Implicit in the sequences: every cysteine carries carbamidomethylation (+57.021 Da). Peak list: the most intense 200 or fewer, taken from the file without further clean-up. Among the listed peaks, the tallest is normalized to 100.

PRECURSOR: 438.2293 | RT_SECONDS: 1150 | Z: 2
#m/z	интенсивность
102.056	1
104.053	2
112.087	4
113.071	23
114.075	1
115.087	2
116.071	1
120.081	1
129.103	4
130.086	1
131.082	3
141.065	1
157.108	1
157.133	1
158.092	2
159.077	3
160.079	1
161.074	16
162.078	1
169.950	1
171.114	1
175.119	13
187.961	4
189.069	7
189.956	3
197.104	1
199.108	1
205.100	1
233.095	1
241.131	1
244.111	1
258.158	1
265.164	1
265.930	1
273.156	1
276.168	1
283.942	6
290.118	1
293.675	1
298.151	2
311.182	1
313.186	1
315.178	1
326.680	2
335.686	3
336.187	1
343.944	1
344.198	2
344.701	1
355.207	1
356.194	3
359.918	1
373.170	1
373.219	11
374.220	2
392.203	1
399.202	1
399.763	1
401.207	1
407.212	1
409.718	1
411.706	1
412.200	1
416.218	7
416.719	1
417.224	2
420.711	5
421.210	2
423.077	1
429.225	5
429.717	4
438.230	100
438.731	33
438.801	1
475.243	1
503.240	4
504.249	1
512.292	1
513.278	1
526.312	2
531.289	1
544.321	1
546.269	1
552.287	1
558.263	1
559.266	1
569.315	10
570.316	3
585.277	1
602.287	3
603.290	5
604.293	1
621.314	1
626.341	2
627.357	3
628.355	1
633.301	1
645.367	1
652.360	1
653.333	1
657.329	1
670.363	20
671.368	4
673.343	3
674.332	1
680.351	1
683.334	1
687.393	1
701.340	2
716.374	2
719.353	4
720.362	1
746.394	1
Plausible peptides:
* GMTGRPTR | near certain
Molecular formula: C34H62N14O11S; Precursor mass error: -0.3 ppm; Matched intensity: 71%; Bond coverage: 7 of 7; Order not shown by the fragments: none
Labelled peaks: 438.230 [p²⁺] | 438.731 [p²⁺ iso1] | 670.363 [y6-NH3] | 161.074 [a2] | 175.119 [y1] | 373.219 [y3] | 569.315 [y5-NH3] | 189.069 [b2] | 429.225 [p-H2O²⁺] | 503.240 [b5] | 112.087 [imm R-NH3] | 429.717 [p-NH3²⁺] | 671.368 [y6-NH3 iso1] | 131.082 [int(TG-CO)] | 159.077 [int(TG)] | 335.686 [y6-NH3²⁺] | 356.194 [y3-NH3] | 570.316 [y5-NH3 iso1] | 673.343 [a7] | 344.198 [y6²⁺] | 701.340 [b7] | 158.092 [y1-NH3] | 104.053 [imm M] | 374.220 [y3 iso1] | 290.118 [b3] | 171.114 [int(PT-CO)] | 512.292 [y4-NH3] | 160.079 [int(TG) iso1] | 233.095 [int(MT)] | 293.675 [y5²⁺] | 409.718 [y7²⁺] | 687.393 [y6] | 141.065 [int(TG-H2O)] | 315.178 [int(TGR)] | 276.168 [y2] | 401.207 [y7-NH3²⁺] | 311.182 [int(GRP)] | 205.100 [int(MT-CO)] | 162.078 [a2 iso1] | 265.164 [y4²⁺] | 475.243 [a5] | 336.187 [y6-NH3²⁺ iso1] | 199.108 [int(PT)] | 683.334 [b7-H2O] | 157.108 [y1-H2O] | 258.158 [y2-H2O] | 344.701 [y6²⁺ iso1] | 355.207 [y3-H2O]

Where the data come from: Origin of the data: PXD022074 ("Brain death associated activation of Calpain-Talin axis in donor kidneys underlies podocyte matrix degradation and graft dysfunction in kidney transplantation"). Sample from Homo sapiens. Sample conditions: run type: fraction series; material: kidney cortex biopsy, pooled; fraction: gel slice 13. Peptides were generated by digestion with trypsin. Note that the instrument was Q Exactive HF.